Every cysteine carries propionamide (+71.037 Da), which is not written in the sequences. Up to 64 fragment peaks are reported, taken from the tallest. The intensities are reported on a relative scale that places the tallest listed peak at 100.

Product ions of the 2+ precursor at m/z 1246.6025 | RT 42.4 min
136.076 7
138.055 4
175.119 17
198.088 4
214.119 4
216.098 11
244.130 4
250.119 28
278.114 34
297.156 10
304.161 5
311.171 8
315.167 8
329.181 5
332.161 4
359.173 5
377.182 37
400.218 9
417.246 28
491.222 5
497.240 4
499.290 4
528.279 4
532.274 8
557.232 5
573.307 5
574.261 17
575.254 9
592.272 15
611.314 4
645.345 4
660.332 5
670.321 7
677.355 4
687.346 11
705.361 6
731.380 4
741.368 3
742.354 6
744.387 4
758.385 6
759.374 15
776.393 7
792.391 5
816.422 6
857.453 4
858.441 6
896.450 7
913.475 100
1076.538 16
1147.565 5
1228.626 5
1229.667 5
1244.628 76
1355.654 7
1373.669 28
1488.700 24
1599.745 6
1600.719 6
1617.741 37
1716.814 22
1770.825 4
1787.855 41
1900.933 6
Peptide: NYVNTIAVEDEPAYPGNLDLER
Posterior probability: 99%
Observed mass: 2491.190 Da | Specificity: one end was not made by the enzyme | Order not fixed by the main ion series: N1-Y2, G16-L18
Peak identities: Imm-Y 136.08, y1 175.12, internal NT-H2O 198.09, internal VN 214.12, internal NT 216.10, a2 250.12, b2 278.11, internal VNT-H2O 297.16, y2 304.16, internal NTI-H2O 311.17, internal VNT 315.17, internal NTI 329.18, internal PAY 332.16, b3-H2O 359.17, b3 377.18, y3-NH3 400.22, y3 417.25, b4 491.22, y4 532.27, b5-H2O 574.26, b5 592.27, b6 705.36, b7-H2O 758.39, b7-NH3 759.37, b7 776.39, y7 816.42, b8-H2O 857.45, b8-NH3 858.44, y8-NH3 896.45, y8 913.48, y9 1076.54, y10 1147.57, y11 1244.63, y12-H2O 1355.65, y12 1373.67, y13 1488.70, y14-NH3 1600.72, y14 1617.74, y15 1716.81, y16-NH3 1770.83, y16 1787.86, y17 1900.93

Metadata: Proteins were cut into peptides with trypsin. Instrument used: Q Exactive.